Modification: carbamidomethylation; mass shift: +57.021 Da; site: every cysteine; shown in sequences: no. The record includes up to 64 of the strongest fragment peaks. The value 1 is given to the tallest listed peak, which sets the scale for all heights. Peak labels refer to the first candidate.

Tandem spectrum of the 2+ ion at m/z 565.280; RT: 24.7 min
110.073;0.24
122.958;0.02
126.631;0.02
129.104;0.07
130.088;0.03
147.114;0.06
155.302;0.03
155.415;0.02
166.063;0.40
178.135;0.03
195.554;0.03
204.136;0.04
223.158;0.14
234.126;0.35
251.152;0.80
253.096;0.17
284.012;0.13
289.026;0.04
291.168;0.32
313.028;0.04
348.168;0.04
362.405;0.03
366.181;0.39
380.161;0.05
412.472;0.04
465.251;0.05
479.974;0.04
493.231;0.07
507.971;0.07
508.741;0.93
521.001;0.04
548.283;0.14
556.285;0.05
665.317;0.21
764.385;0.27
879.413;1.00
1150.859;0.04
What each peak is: 147.11 [y1 +K] | 204.14 [y2 +G] | 291.17 [y3 +S] | 493.23 [y5 +SD] | 665.32 [y7 +TA] | 764.39 [y8 +V] | 879.41 [y9 +N[Deamidated]] | 508.74 [y10^2 +H] | 251.15 [b2 +IH] | 366.18 [b3 +N[Deamidated]] | 465.25 [b4 +V] | 129.10 [y1-H2O] | 130.09 [y1-NH3] | 348.17 [b3-H2O] | 548.28 [b5-H2O] | 223.16 [a2] | 253.10 [int. HN[Deamidated]] | 110.07 [imm. H]
Peptide: IHN[Deamidated]VTASDSGK
Reliability: secure
PTMs: deamidation on N3
Formula: C46H76N14O19
Theoretical neutral mass: 1128.5411 Da
Share of listed intensity explained: 77%
Observed mass: 1128.545 Da
Order not fixed by the main ion series: T5-A6, S7-D8

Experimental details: The sample comes from Homo sapiens. Protein cleavage by trypsin. Fragmentation | HCD.